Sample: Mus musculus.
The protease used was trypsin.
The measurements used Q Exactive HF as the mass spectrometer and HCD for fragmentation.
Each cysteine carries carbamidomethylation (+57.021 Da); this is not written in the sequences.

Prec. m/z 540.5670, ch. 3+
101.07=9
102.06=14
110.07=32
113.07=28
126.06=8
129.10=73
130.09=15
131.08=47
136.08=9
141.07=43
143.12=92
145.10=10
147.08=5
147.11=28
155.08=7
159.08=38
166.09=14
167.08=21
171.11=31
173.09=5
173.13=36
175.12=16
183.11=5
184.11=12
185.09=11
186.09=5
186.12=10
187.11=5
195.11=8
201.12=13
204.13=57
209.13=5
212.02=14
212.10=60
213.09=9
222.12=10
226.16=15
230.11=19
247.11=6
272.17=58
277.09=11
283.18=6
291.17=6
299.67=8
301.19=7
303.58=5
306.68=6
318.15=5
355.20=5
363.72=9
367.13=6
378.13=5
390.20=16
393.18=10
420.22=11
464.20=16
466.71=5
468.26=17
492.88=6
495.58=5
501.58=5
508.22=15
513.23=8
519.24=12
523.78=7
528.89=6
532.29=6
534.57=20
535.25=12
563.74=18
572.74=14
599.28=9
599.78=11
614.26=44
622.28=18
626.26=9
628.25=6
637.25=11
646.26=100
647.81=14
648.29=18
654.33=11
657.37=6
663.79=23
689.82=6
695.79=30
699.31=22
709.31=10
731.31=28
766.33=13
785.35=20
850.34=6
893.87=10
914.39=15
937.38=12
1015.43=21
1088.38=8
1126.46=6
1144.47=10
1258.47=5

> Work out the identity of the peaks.
  102.06 E immonium
  110.07 H immonium
  129.10 y1-H2O
  130.09 y1-NH3
  131.08 a2
  141.07 b2-H2O
  143.12 internal AV-CO
  145.10 internal TA-CO
  147.11 y1
  155.08 internal TA-H2O
  159.08 b2
  171.11 internal AV
  173.09 internal TA
  186.12 y2-H2O
  187.11 y2-NH3
  204.13 y2
  212.10 b3-H2O
  230.11 b3
  247.11 internal VM[Oxidation]
  277.09 internal M[Oxidation]E
  318.15 internal AVM[Oxidation]
  378.13 internal M[Oxidation]ET
  390.20 y4
  393.18 y7++
  464.20 y12+++
  508.22 y9++
  519.24 y5
  534.57 precursor-H2O+++
  563.74 y10-H2O++
  572.74 y10++
  614.26 y11-CH4SO++
  637.25 y11-H2O++
  646.26 y11++
  648.29 y6
  663.79 y12-CH4SO++
  695.79 y12++
  699.31 y13-CH4SO++
  731.31 y13++
  785.35 y7
  914.39 y8
  1015.43 y9
  1126.46 y10-H2O
  1144.47 y10

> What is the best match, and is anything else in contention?
1. GTAVM[Oxidation]ETEHEEGEGK - 99%